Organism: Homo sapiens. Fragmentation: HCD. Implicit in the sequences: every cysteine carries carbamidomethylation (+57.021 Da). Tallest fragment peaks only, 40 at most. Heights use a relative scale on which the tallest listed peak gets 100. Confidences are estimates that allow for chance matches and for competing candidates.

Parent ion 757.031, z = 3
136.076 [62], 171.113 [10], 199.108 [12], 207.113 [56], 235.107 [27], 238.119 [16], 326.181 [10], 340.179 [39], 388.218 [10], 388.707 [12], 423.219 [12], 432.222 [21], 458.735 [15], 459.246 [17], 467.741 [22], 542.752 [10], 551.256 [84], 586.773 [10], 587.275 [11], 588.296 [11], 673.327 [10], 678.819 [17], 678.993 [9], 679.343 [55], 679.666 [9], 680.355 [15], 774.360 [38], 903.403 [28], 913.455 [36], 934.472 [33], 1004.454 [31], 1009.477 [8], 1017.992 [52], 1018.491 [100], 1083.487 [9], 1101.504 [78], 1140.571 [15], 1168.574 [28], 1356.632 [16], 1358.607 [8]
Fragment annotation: 388.218 is y4, 588.296 is y6, 774.360 is y8, 903.403 is y9, 1004.454 is y10, 1101.504 is y11, 551.256 is y11^2+, 586.773 is y12^2+, 1356.632 is y14, 678.819 is y14^2+, 1017.992 is y20^2+, 678.993 is y20^3+, 235.107 is b2, 913.455 is b8, 1168.574 is b11, 1083.487 is y11-H2O, 1009.477 is y20-NH3^2+, 207.113 is a2, 1140.571 is a11, 171.113 is internal-PT-CO, 199.108 is internal-PT, 136.076 is Y immonium, 587.275 is y12^2+ isotope, 1018.491 is y20^2+ isotope
Interpretation: YAPARQPEPSAPTEGEEASGPK
ID confidence: probable
Other possibilities: none
Explained intensity: 71%; Backbone bonds with an ion: 9 of 21; Taxon: Homo sapiens; Measured neutral mass: 2268.071 Da; Order not shown by the fragments: Y1-A2, P3-E8, P9-S10, G15-E16, E17-A18, S19-K22